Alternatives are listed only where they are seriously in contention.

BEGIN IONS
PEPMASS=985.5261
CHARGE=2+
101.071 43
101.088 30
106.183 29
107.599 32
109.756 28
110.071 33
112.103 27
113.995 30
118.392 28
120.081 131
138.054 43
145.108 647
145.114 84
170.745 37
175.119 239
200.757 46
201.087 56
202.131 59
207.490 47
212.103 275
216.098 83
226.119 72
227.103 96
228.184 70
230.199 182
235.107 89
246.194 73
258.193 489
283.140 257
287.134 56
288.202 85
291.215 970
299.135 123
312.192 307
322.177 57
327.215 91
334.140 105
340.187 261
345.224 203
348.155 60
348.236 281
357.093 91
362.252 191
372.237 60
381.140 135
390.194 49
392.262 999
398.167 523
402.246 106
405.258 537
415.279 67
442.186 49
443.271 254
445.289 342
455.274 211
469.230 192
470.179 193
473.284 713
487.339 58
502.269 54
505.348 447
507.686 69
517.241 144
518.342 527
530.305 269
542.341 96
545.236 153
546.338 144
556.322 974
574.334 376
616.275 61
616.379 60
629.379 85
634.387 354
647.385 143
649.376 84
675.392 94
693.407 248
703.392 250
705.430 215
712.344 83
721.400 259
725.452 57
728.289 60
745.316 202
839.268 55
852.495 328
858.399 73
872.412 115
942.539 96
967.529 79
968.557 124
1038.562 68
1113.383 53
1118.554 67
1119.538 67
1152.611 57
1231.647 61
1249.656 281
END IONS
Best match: (itraq4)-LSQTFPNADFAEITK(itraq4)
Match probability: 99%
Modified residues: an iTRAQ 4-plex tag on the N-terminus and an iTRAQ 4-plex tag on K15; Theoretical neutral mass: 1969.0400 Da; Error: -1.2 ppm; Matched intensity: 61%; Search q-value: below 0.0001; Order taken from the database: none
Annotated peaks:
Imm-Q	101.071
Imm-F	120.081
whole tag	145.108
int(AE)	201.087
int(PN)	212.103
int(SQ)	216.098
a1+	230.199
b1+	258.193
int(PNA)	283.140
y1+	291.215
b2-H2O+	327.215
int(ADF)	334.140
b2+	345.224
int(FAE)	348.155
y2+	392.262
int(PNAD)	398.167
a3+	445.289
b3-H2O+	455.274
b3+	473.284
y3-H2O+	487.339
y3+	505.348
int(PNADF)	545.236
a4+	546.338
b4-H2O+	556.322
b4+	574.334
int(PNADFA)	616.275
y4-H2O+	616.379
y4+	634.387
a5+	693.407
b5-H2O+	703.392
y5+	705.430
b5+	721.400
y6+	852.495
y7+	967.529
y8+	1038.562
b9+	1118.554
y9+	1152.611
y10-H2O+	1231.647
y10+	1249.656

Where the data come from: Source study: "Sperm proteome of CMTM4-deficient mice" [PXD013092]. The biological material was derived from Mus musculus. Sample conditions: material: sperm; itraq mix: Cmtm4 knockout and wild type. The digesting enzyme was trypsin. Instrument of acquisition: Q Exactive.